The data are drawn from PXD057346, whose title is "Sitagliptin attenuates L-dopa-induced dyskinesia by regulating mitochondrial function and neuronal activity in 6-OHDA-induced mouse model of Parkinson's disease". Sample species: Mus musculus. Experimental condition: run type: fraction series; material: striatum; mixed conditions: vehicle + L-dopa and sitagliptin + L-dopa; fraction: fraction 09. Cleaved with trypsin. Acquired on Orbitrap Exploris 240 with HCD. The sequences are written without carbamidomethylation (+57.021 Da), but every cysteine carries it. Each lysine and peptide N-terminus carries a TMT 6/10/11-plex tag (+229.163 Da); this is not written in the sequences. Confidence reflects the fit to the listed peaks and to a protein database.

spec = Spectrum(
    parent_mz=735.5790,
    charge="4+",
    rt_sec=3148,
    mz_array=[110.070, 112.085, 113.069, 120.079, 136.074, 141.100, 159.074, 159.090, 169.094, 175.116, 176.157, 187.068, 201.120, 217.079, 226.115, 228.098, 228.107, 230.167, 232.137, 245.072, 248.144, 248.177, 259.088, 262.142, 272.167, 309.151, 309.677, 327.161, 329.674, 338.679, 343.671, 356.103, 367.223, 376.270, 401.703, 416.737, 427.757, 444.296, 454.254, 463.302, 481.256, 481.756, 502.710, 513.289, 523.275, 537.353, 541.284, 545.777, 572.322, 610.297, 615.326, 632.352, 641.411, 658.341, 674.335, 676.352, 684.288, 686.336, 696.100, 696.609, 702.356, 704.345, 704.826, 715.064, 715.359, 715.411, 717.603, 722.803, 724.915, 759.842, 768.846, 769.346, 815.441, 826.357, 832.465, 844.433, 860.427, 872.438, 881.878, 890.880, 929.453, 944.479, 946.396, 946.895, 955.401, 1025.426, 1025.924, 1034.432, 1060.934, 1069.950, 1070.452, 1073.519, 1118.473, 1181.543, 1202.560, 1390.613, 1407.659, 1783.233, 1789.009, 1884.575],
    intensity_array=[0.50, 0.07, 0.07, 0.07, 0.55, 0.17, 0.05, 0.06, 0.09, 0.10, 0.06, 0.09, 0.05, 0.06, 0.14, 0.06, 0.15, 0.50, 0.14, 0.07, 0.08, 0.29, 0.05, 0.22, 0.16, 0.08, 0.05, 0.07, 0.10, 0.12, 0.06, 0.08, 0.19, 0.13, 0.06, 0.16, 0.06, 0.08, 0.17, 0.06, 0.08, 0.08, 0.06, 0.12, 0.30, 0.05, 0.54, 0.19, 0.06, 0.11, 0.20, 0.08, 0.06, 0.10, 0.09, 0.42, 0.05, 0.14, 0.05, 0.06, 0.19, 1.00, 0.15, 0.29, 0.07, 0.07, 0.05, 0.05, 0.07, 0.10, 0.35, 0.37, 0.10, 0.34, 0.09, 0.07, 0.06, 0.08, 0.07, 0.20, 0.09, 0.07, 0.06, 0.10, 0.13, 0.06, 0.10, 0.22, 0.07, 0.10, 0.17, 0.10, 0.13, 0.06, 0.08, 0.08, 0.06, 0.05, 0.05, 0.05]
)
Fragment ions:
- 175.12: y1
- 232.14: y2
- 632.35: y5
- 832.47: y7
- 416.74: y7^2+
- 481.26: y8^2+
- 545.78: y9^2+
- 610.30: y10^2+
- 1407.66: y12
- 768.85: y13^2+
- 826.36: y14^2+
- 890.88: y15^2+
- 955.40: y16^2+
- 1034.43: y18^2+
- 1069.95: y19^2+
- 1118.47: y20^2+
- 367.22: b1
- 454.25: b2
- 541.28: b3
- 704.35: b4
- 872.44: b6
- 929.45: b7
- 615.33: y5-NH3
- 702.36: y6-NH3
- 815.44: y7-NH3
- 944.48: y8-NH3
- 1073.52: y9-NH3
- 1202.56: y10-NH3
- 1390.61: y12-NH3
- 759.84: y13-H2O^2+
- 881.88: y15-H2O^2+
- 946.40: y16-H2O^2+
- 946.90: y16-NH3^2+
- 1025.43: y18-H2O^2+
- 1025.92: y18-NH3^2+
- 523.28: b3-H2O
- 262.14: b3-H2O^2+
- 686.34: b4-H2O
- 343.67: b4-H2O^2+
- 513.29: a3
- 676.35: a4
- 844.43: a6
- 141.10: PA-CO internal
- 159.07: GT internal
- 169.09: PA internal
- 187.07: EG internal
- 201.12: LS internal
- 217.08: ED-CO internal
- 226.12: PAG internal
- 245.07: ED internal
- 259.09: EE internal
- 327.16: PAGT internal
- 110.07: immonium H
- 112.09: immonium R-NH3
- 120.08: immonium F
- 136.07: immonium Y
- 230.17: intact tag
- 481.76: y8^2+ isotope
- 769.35: y13^2+ isotope
- 1070.45: y19^2+ isotope
Sequences that fit:
#1 HSSYPAGTEEDEGMEEELSPFRGR, 99%
PTMs: only the fixed ones
Monoisotopic mass: 2938.3242 Da
Error: -12.7 ppm
Matched intensity: 75%
Cleavages seen: 19 of 23
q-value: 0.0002
Measured neutral mass: 2938.287 Da
Order not fixed by the main ion series: G13-M14, L18-S19, P20-R22